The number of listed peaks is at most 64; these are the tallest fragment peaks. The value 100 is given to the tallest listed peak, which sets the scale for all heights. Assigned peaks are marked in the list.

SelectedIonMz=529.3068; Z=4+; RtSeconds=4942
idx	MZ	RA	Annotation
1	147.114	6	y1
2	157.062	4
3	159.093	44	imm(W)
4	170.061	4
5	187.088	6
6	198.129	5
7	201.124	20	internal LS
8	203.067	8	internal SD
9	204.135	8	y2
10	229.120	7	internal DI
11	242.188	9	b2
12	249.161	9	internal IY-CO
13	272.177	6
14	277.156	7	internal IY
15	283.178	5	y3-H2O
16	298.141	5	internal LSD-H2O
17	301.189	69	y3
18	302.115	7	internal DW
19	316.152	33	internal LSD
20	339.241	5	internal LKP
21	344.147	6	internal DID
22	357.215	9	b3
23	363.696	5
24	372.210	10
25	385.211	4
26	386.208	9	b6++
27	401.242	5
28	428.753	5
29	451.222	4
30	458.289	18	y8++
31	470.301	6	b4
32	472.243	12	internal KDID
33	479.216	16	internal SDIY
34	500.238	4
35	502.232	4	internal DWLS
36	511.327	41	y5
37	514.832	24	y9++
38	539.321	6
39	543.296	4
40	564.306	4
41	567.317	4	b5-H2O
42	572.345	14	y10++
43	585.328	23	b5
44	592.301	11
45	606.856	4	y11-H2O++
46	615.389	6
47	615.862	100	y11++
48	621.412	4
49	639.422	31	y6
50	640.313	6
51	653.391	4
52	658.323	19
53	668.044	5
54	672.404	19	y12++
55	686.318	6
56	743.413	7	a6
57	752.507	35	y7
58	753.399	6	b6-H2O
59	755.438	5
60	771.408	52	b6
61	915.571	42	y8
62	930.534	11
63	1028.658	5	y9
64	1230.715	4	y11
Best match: IKDIDWLSDIYLKPLPGK (prob. 0.50); else LKDIDWLSDIYLKPLPGK (prob. 0.50)
The I/L forms fit the peaks equally well.

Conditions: The protease here was trypsin. Acquired on Q Exactive with HCD.